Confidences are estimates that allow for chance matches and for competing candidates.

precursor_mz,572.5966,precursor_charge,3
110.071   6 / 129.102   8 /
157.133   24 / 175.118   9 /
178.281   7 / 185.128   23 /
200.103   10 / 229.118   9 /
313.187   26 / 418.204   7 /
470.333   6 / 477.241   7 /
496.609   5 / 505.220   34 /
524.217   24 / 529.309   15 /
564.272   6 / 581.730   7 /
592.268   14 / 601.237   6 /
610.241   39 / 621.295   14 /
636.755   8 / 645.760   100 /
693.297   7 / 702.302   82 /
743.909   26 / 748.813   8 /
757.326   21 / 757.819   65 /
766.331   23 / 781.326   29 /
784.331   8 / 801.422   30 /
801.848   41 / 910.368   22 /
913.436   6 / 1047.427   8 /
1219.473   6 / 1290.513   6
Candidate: LAQLAGDHEC[+57.0215]GSSSQR - firm
Mods: carbamidomethylation on C10
Formula: C67H110N24O27S
Matched intensity: 77%
Bond coverage: 13 of 15
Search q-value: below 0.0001
Protein: Inner nuclear membrane protein Man1 (LEMD3, Q9Y2U8)
Location: 538-553
Taxon: Homo sapiens
Neutral mass: 1714.768 Da
Order not shown by the fragments: S13-Q15
Matched peaks: Imm-H (110.071), a2 (157.133), y1 (175.118), b2 (185.128), internal-AQ (200.103), b3 (313.187), y4 (477.241), y9^2 (524.217), y5 (564.272), y10^2 (581.730), y11-18^2 (601.237), y11^2 (610.241), y6 (621.295), y12-18^2 (636.755), y12^2 (645.760), y13-18^2 (693.297), y13^2 (702.302), y14-18^2 (757.326), y14-17^2 (757.819), y14^2 (766.331), y7 (781.326), y15^2 (801.848), y8 (910.368), y9 (1047.427), y11 (1219.473), y12 (1290.513)

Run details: Sample: Homo sapiens. Recorded for this sample: strain: U2OS; material: cells; genotype: overexpression of TMEM55B-GFP; extract: GFP immunoprecipitation, gel bands. Protease for the digest: trypsin. MS instrument: Orbitrap Fusion Lumos | fragmentation: HCD.